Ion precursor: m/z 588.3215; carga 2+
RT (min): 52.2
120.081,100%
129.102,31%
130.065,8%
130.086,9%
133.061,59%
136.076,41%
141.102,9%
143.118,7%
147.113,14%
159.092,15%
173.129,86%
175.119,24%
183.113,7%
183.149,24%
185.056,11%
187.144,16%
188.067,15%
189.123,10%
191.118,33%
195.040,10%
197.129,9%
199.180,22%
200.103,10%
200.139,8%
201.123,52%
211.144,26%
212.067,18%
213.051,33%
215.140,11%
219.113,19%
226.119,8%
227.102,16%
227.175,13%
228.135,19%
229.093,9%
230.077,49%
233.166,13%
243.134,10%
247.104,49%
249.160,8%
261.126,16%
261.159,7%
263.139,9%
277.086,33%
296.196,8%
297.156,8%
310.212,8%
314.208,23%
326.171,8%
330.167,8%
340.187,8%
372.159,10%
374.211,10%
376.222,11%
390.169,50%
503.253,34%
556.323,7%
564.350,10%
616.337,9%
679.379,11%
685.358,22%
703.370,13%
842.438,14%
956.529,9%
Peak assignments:
133.06  y1
173.13  a2
183.11  b2-H2O
201.12  b2
229.09  y2-H2O
230.08  y2-NH3
247.10  y2
296.20  b3-H2O
314.21  b3
372.16  int IM[Oxidation]E-H2O
374.21  int LIM[Oxidation]
390.17  int IM[Oxidation]E
503.25  int LIM[Oxidation]E
556.32  precursor-CH4SO++
685.36  b6-H2O
703.37  b6
Peptide matches:
  TVLIM[Oxidation]ELINN, probability 99%
Modifications: oxidation on M5 | Calculated monoisotopic mass: 1174.6268 Da | Mass error: +1.4 ppm | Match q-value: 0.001 | From protein: ATP synthase F(1) complex catalytic subunit beta, mitochondrial (Atp5f1b, P56480) | Taxon: Mus musculus | Measured neutral mass: 1174.628 Da | Termini: one end was not made by the enzyme

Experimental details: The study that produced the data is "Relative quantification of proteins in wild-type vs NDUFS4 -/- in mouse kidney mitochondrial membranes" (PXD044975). organism=Mus musculus. Sample conditions: material: kidney mitochondrial membranes; genotype: wild type; health: healthy; time: age 4-5 weeks. The proteins had been digested by trypsin. Instrument and fragmentation method: Q Exactive HF, HCD.